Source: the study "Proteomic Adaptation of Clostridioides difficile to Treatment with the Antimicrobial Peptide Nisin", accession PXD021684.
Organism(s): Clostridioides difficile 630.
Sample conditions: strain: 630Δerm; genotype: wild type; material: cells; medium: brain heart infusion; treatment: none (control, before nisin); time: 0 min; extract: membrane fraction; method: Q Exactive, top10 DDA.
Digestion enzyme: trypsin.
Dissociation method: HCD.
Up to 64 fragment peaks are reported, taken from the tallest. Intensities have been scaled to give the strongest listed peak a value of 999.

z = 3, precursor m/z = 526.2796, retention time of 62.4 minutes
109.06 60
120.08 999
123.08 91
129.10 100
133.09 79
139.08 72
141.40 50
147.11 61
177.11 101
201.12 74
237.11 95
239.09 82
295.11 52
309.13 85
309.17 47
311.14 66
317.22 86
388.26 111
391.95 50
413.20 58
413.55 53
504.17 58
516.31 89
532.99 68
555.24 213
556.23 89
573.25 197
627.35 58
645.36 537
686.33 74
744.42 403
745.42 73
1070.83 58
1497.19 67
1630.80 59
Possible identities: {"QTDLDLFVEQAGLK": "99%"}
Modifications: none; Calculated monoisotopic mass: 1575.8144 Da; Mass error: +1.6 ppm; Intensity explained: 66%; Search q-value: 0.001; Species: Clostridioides difficile; Residues the ladder does not order: Q1-D5, G12-L13
Fragment ions:
imm(F)	120.08
y6	645.36
y7	744.42
b5-H2O	555.24
b5	573.25
y4	388.26
y1-H2O	129.10
y5	516.31
b5-NH3	556.23
y3	317.22
b6	686.33
y1	147.11